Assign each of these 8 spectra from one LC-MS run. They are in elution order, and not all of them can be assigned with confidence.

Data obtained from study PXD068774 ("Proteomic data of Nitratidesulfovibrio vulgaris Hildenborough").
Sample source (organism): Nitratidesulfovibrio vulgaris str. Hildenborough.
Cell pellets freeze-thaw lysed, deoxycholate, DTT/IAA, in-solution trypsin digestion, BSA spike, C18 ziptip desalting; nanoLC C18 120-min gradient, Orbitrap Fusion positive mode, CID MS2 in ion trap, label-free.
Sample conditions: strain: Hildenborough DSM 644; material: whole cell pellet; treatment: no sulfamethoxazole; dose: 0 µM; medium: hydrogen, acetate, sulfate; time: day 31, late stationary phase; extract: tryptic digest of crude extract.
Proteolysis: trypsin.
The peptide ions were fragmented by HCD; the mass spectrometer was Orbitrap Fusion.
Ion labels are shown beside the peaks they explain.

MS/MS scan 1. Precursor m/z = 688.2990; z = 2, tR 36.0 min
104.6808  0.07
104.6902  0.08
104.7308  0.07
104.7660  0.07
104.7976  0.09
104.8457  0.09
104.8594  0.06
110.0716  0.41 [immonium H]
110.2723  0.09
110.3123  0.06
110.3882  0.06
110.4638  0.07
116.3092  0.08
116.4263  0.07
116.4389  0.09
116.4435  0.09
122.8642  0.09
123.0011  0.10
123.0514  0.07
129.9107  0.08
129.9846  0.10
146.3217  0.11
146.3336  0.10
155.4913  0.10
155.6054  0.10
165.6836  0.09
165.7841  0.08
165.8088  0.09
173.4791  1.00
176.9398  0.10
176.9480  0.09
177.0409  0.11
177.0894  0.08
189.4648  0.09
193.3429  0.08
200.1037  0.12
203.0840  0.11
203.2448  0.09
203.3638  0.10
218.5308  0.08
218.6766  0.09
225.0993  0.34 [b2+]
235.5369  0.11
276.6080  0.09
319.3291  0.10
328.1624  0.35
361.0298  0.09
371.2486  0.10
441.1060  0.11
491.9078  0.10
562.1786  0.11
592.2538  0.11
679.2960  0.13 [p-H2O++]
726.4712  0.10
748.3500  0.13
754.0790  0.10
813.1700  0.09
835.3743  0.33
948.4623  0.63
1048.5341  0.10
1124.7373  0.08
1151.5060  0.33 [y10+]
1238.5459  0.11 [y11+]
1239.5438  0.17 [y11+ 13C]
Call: HSAC(cam)EALDDTTR, probability 0.60
Probable second peptide in the scan: AQQVISGVAEGC(cam)R/2 at m/z 687.84, with b2+ 200.1037, b3+ 328.1624, y5+ 592.2538, y8+ 835.3743, y9+ 948.4623

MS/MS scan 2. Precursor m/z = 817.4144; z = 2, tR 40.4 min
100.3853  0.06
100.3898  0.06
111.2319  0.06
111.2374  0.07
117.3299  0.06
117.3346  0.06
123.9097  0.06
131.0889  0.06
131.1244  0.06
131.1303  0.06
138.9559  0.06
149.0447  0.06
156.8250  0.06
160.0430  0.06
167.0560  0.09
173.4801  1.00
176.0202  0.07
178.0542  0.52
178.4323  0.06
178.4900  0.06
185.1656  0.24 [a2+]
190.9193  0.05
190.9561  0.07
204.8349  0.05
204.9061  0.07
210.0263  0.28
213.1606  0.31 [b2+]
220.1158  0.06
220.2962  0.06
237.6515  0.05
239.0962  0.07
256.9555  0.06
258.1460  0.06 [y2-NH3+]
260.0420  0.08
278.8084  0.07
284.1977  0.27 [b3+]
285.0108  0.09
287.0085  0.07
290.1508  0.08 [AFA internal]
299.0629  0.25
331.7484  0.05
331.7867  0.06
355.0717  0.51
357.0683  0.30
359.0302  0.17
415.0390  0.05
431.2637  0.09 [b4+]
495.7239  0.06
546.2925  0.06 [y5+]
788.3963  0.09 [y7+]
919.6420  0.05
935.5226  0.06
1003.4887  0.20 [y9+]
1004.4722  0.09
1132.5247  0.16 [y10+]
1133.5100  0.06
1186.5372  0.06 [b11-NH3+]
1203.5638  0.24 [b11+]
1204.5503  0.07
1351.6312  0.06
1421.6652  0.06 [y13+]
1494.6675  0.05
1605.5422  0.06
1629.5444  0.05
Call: LVAFAETNNQDGVQK, probability 0.99
Modifications: none
Residues whose order the peaks leave open: L1-V2, T7-N8, N9-Q10, G12-K15

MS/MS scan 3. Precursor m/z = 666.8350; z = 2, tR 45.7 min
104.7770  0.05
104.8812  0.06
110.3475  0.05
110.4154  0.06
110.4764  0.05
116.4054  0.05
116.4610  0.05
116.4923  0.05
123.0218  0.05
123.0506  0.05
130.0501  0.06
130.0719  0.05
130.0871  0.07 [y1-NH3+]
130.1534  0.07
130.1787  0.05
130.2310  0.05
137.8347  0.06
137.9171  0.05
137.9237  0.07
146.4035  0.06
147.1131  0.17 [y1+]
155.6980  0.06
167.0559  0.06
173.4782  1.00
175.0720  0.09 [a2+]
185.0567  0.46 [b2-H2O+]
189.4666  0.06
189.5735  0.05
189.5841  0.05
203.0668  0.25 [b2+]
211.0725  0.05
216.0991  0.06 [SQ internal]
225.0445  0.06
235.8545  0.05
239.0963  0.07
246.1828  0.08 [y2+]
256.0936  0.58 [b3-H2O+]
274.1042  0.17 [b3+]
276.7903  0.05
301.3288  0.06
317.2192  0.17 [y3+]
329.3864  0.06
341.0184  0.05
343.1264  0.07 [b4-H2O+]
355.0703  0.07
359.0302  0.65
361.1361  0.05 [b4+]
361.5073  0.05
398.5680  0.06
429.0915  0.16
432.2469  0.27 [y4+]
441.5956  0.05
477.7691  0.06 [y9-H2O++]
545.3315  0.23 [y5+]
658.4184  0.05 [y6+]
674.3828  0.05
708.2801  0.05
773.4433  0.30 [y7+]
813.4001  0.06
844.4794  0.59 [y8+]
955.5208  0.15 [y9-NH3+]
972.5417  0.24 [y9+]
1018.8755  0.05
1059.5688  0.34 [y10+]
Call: DSASQADIIDAVK, probability 0.99
Modifications: none
Residues whose order the peaks leave open: D1-S2

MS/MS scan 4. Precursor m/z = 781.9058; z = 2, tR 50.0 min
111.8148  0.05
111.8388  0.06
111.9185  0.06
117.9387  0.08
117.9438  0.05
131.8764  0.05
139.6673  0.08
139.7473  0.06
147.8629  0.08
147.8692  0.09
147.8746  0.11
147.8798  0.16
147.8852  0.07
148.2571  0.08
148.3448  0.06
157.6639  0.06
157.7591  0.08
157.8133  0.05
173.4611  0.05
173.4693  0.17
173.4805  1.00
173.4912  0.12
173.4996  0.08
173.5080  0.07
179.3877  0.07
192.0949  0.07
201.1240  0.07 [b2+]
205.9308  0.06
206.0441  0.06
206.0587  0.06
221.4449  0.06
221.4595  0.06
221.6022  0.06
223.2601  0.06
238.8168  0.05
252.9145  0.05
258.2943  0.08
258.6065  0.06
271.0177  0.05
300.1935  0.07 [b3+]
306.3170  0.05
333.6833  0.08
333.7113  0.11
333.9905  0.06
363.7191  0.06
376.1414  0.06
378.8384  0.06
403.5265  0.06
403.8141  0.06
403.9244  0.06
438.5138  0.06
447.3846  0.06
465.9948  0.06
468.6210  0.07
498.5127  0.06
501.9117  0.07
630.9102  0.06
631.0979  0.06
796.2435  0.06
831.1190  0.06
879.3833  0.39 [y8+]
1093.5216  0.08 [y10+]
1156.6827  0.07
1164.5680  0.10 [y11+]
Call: SLVVATLGSSTDEQR, probability 0.90
Modifications: none
Residues whose order the peaks leave open: S1-L2, T6-L7, G8-R15

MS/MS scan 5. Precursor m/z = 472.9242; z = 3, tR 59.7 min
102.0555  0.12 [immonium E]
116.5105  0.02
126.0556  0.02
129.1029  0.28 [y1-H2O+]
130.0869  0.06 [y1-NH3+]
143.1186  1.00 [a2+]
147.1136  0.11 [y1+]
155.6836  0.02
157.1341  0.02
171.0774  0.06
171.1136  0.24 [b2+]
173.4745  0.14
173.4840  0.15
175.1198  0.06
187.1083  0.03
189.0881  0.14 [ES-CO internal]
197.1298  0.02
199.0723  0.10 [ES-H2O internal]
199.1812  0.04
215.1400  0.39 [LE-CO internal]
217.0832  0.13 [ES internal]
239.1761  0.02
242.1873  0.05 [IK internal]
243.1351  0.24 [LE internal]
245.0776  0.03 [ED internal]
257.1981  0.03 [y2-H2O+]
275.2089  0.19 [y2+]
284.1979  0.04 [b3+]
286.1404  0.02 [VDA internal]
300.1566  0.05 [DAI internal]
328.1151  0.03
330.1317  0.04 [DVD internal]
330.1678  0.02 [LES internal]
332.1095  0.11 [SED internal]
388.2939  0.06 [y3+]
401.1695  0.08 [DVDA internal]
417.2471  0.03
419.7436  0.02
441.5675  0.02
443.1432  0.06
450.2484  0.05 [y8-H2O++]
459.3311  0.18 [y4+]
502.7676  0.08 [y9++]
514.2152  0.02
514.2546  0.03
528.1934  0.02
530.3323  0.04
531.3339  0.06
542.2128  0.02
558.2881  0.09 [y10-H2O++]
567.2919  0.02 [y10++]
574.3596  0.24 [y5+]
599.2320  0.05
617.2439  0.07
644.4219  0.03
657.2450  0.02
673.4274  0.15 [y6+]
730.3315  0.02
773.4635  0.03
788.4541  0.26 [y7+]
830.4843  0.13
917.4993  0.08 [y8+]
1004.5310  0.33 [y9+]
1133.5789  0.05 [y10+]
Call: GLLESEDVDAIKK, probability 0.99
Modifications: none
Residues whose order the peaks leave open: G1-L2

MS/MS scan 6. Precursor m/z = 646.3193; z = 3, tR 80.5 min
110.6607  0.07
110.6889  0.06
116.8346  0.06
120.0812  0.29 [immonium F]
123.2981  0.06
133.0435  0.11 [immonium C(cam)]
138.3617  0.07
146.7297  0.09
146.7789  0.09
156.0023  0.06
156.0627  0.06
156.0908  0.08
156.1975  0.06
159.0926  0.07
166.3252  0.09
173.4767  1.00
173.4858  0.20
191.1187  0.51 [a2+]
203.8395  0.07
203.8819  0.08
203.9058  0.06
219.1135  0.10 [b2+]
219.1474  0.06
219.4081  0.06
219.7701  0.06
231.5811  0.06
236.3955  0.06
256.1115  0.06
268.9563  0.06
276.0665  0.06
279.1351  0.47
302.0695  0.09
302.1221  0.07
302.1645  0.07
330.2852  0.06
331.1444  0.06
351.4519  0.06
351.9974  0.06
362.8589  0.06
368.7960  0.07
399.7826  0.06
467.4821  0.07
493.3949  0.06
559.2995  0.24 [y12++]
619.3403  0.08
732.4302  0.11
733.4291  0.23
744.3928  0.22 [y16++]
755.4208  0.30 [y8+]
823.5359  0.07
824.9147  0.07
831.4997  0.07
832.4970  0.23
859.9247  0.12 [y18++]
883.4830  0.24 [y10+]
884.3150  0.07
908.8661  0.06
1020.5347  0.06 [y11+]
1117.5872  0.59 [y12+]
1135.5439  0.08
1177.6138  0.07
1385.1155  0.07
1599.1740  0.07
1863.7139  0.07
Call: AFAC(cam)DAALPHGAPGQGGALR, probability 0.90
Modifications: carbamidomethylation on C4
Residues whose order the peaks leave open: A1-F2, A3-C4, D5-L8, G11-A12, P13-R20
Probable second peptide in the scan: LGC(cam)GAVLTELTR/2 at m/z 645.35, with b3+ 331.1444, y5+ 619.3403, y6+ 732.4302, y7+ 831.4997

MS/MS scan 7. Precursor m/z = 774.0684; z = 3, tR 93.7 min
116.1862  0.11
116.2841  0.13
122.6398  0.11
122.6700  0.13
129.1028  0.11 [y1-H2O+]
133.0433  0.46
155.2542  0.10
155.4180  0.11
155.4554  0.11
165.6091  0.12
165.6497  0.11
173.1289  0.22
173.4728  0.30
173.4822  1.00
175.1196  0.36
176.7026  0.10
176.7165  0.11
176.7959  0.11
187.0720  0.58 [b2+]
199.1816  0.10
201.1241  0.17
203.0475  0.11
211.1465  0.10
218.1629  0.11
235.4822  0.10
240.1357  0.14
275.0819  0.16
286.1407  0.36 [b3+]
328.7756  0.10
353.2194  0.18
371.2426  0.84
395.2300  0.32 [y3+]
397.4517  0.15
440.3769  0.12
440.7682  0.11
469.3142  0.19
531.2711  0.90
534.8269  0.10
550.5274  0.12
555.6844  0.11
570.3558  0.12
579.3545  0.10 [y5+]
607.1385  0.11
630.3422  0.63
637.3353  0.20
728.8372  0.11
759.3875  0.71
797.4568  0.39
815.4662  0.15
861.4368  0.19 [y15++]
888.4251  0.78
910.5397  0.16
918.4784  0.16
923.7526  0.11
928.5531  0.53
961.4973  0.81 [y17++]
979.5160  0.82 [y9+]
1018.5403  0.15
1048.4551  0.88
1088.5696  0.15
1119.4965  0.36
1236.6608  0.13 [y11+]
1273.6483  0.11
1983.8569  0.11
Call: EGVISIEQDIEKPESSAIFTK, probability 0.90
Modifications: none
Residues whose order the peaks leave open: E1-G2, S5-I6, E7-I10, E11-K12, P13-S16, A17-I18, F19-K21

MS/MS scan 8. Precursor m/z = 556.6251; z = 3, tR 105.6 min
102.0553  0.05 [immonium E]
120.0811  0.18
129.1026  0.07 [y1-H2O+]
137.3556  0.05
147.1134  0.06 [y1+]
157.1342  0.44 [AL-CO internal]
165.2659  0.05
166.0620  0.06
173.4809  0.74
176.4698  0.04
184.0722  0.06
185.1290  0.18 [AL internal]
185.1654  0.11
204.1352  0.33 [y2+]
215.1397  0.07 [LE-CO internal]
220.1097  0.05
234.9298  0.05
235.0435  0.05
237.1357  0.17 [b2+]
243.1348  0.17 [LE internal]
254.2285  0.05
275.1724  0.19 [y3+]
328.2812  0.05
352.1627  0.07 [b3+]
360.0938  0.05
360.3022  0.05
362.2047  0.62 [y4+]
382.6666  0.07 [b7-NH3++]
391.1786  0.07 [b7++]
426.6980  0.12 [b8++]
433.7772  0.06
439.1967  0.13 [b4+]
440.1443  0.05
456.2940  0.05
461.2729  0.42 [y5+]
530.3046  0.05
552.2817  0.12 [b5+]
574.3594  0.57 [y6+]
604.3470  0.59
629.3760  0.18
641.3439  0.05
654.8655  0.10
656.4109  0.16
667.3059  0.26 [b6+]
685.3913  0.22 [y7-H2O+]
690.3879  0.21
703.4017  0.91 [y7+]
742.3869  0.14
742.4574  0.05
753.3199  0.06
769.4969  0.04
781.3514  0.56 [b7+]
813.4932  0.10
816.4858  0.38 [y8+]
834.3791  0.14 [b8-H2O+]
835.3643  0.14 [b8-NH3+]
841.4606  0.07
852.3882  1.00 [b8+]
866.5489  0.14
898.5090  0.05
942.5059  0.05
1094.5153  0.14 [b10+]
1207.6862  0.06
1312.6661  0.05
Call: VHDSLDNALELVSAGK, probability 0.99
Modifications: none
Residues whose order the peaks leave open: V1-H2